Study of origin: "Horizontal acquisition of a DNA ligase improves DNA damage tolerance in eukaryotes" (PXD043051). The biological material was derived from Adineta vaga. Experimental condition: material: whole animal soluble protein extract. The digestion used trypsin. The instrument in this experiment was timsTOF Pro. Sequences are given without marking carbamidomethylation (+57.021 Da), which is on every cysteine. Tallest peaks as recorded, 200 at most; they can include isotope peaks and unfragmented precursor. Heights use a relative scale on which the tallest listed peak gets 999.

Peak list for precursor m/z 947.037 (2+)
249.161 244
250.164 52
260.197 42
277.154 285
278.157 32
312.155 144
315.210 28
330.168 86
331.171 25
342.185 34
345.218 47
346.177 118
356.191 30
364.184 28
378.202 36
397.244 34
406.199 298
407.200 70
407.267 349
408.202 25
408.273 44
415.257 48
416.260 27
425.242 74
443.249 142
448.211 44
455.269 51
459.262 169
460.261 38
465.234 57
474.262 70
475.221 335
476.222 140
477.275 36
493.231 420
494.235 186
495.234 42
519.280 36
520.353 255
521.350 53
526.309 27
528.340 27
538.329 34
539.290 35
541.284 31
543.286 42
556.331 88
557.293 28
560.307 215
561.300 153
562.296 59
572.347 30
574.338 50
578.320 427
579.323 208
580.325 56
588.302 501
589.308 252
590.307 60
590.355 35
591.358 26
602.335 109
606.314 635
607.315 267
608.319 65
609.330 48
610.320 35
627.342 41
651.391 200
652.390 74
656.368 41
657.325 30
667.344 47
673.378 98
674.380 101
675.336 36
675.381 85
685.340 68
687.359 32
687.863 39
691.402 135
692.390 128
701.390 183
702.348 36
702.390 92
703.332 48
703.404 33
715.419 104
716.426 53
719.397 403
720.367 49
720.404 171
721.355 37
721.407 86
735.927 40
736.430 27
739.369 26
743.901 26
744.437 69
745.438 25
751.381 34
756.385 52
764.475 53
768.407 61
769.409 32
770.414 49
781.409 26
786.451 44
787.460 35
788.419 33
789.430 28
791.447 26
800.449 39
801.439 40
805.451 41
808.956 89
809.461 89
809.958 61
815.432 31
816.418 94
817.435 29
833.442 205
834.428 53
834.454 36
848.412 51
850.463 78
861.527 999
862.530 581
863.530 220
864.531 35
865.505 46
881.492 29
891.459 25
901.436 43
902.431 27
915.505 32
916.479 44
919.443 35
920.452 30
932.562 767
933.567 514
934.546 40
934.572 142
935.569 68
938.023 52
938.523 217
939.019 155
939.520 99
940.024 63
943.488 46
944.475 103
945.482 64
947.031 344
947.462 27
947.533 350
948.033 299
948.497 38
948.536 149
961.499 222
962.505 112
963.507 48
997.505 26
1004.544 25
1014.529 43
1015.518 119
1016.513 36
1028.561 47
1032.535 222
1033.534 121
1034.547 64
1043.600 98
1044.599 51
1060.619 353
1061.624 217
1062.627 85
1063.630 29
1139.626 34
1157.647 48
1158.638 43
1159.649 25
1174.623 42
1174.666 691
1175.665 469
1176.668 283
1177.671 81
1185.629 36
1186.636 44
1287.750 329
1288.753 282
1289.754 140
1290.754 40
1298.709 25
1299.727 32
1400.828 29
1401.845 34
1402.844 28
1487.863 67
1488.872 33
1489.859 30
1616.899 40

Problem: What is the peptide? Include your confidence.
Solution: YLESLINQAPLMLFIK, 0.99

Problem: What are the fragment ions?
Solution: a2 249.161, a2 M+1 250.164, y2 260.197, b2 277.154, b2 M+1 278.157, int LES-H2O 312.155, int LES 330.168, int LES M+1 331.171, int PLM 342.185, int INQ 356.191, a3 378.202, b3 406.199, b3 M+1 407.200, y3 407.267, b3 M+2 408.202, y3 M+1 408.273, int LESL 443.249, int PLML 455.269, a4 465.234, b4-H2O 475.221, b4-H2O M+1 476.222, b4 493.231, b4 M+1 494.235, b4 M+2 495.234, y4 520.353, a5 578.320, a5 M+1 579.323, a5 M+2 580.325, b5-H2O 588.302, b5-H2O M+1 589.308, b5-H2O M+2 590.307, int PLMLF 602.335, b5 606.314, b5 M+1 607.315, b5 M+2 608.319, y5 651.391, y5 M+1 652.390, a6 691.402, b6-H2O 701.390, b6-H2O M+1 702.390, int PLMLFI 715.419, int PLMLFI M+1 716.426, b6 719.397, b6 M+1 720.404, b6 M+2 721.407, y13-NH3 2+ 735.927, y13-NH3 2+ M+1 736.430, y13 2+ 744.437, y6 764.475, y14-NH3 2+ 800.449, y14 2+ 808.956, y14 2+ M+1 809.461, y14 2+ M+2 809.958, b7-H2O 815.432, b7-NH3 816.418, b7 833.442, y7 861.527, y7 M+1 862.530, y7 M+2 863.530, y7 M+3 864.531, y15 2+ 865.505, y8 932.562, y8 M+1 933.567, y8 M+2 934.572, y8 M+3 935.569, precursor-H2O 2+ 938.023, precursor-NH3 2+ 938.523, precursor-NH3 2+ M+1 939.019, precursor-NH3 2+ M+2 939.520, precursor-NH3 2+ M+3 940.024, b8-H2O 943.488, b8-NH3 944.475, b8-NH3 M+1 945.482, precursor 2+ 947.031, precursor 2+ M+1 947.533, precursor 2+ M+2 948.033, precursor 2+ M+3 948.536, b8 961.499, b8 M+1 962.505, b8 M+2 963.507, a9 1004.544, b9-H2O 1014.529, b9-NH3 1015.518, b9-NH3 M+1 1016.513, b9 1032.535, b9 M+1 1033.534, y9-NH3 1043.600, y9-NH3 M+1 1044.599, y9 1060.619, y9 M+1 1061.624, y9 M+2 1062.627, y9 M+3 1063.630, y10-NH3 1157.647, y10 1174.666, y10 M+1 1175.665, y10 M+2 1176.668, y10 M+3 1177.671, y11 1287.750, y11 M+1 1288.753, y11 M+2 1289.754, y11 M+3 1290.754, y12 1400.828, y13 1487.863, y13 M+1 1488.872, y14 1616.899

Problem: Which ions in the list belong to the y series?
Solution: y2, y3, y4, y5, y6, y7, y8, y9, y10, y11, y12, y13, y14 and y15.

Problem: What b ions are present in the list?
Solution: b2, b3, b4, b5, b6, b7, b8 and b9.